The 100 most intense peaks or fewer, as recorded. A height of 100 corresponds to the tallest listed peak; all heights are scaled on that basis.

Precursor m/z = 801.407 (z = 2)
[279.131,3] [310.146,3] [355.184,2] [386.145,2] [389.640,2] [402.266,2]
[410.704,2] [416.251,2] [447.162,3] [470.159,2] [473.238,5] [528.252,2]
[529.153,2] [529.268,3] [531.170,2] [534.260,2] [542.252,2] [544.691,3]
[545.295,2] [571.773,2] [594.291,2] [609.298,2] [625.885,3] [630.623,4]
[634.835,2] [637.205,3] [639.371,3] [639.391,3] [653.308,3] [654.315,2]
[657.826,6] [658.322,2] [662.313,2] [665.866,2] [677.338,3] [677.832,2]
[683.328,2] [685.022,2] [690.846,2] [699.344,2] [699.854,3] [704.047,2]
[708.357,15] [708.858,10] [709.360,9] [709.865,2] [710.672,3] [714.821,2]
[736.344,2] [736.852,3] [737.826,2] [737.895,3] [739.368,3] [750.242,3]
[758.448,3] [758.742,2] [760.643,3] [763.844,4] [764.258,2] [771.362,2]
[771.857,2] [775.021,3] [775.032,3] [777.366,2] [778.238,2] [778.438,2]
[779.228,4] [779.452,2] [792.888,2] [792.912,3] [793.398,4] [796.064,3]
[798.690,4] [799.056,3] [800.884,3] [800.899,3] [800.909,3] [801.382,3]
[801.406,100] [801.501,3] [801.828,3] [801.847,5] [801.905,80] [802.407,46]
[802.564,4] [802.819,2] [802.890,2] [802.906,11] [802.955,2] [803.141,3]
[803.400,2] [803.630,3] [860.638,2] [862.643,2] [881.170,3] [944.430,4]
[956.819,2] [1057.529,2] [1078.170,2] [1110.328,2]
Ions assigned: 416.251 y4; 473.238 b4; 529.268 b10(2+); 545.295 y5; 657.826 b12(2+); 699.344 b13-H2O(2+); 699.854 b13-NH3(2+); 708.357 b13(2+); 708.858 b13(2+) iso1; 709.360 b13(2+) iso2; 709.865 b13(2+) iso3; 792.888 parent-NH3(2+); 801.406 parent(2+); 944.430 b9; 1057.529 b10
Plausible peptides:
1. KTNEAGEVDLEKTPA - 0.98
PTMs: none
Bonds covered: 6 of 14
Observed mass: 1600.799 Da
Residues the ladder does not order: K1-E4, A5-D9, P14-A15

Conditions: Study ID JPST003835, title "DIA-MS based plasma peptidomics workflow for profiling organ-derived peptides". Source organism: Mus musculus. The sample: material: kidney; extract: endogenous peptide extract. Digestion enzyme: none used. The mass spectrometer used for acquisition was timsTOF HT.